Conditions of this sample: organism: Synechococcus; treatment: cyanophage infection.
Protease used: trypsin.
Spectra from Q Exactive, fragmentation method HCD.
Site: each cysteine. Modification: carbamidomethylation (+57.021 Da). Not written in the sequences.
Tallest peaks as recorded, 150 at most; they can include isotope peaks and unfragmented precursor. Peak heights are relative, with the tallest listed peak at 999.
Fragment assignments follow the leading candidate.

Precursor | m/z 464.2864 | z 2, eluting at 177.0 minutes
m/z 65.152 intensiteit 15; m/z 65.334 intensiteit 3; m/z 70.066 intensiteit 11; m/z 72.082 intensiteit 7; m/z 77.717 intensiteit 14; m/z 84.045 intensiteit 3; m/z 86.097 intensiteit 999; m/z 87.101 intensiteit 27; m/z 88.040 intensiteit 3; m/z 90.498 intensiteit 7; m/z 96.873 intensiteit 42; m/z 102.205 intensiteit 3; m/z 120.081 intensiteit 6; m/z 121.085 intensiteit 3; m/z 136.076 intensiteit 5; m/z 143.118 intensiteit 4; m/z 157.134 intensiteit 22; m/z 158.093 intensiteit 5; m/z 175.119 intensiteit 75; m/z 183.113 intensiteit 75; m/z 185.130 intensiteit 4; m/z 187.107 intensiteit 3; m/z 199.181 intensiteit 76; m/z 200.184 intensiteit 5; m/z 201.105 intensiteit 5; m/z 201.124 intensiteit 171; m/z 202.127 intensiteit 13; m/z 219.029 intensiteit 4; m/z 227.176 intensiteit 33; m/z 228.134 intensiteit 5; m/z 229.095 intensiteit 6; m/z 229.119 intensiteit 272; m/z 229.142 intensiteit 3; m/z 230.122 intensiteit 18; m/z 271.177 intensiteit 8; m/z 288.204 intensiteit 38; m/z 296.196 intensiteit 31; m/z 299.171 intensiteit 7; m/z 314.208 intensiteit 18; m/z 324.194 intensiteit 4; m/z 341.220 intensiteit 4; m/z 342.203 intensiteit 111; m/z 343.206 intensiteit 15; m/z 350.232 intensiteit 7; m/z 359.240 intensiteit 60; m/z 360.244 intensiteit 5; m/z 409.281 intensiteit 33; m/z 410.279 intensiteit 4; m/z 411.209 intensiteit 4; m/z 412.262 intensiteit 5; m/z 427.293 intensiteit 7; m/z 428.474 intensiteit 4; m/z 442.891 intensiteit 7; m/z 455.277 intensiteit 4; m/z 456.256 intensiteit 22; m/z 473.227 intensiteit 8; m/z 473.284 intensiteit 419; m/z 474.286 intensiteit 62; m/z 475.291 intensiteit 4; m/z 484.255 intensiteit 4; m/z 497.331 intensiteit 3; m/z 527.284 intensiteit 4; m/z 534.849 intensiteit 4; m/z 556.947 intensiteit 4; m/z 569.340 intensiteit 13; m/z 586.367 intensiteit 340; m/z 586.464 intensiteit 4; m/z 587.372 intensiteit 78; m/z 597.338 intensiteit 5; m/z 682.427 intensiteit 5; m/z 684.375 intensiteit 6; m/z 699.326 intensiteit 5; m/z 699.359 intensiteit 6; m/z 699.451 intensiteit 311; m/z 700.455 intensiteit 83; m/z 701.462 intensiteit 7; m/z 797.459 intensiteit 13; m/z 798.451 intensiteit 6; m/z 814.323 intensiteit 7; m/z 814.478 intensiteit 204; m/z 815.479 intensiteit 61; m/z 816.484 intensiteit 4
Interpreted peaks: 175.119 is y1+ +R; 288.204 is y2+ +L; 359.240 is y3+ +A; 473.284 is y4+ +N; 586.367 is y5+ +L; 699.451 is y6+ +L; 350.232 is y6++; 814.478 is y7+ +D; 229.119 is b2+ +LD; 342.203 is b3+ +L; 158.093 is y1-NH3+; 271.177 is y2-NH3+; 456.256 is y4-NH3+; 682.427 is y6-NH3+; 797.459 is y7-NH3+; 324.194 is b3-H2O+; 201.124 is a2+; 314.208 is a3+; 455.277 is prec-H2O++; 157.134 is internal AL-CO; 185.130 is internal AL; 199.181 is internal LL-CO; 227.176 is internal LL; 228.134 is internal LN; 299.171 is internal LNA; 341.220 is internal LLN; 86.097 is Imm-L/I; 88.040 is Imm-D; 87.101 is Imm-L/I 13C; 200.184 is internal LL-CO 13C; 202.127 is a2+ 13C; 230.122 is b2+ 13C; 343.206 is b3+ 13C; 360.244 is y3+ 13C; 474.286 is y4+ 13C; 475.291 is y4+ 13C2; 587.372 is y5+ 13C; 700.455 is y6+ 13C; 701.462 is y6+ 13C2; 815.479 is y7+ 13C; 816.484 is y7+ 13C2
Match: LDLLNALR (0.99)
Molecular formula: C41H74N12O12
Calculated mass: 926.5549 Da
Precursor mass error: +3.6 ppm
Cleavages seen: 7 of 7
Stretches of unproven order: none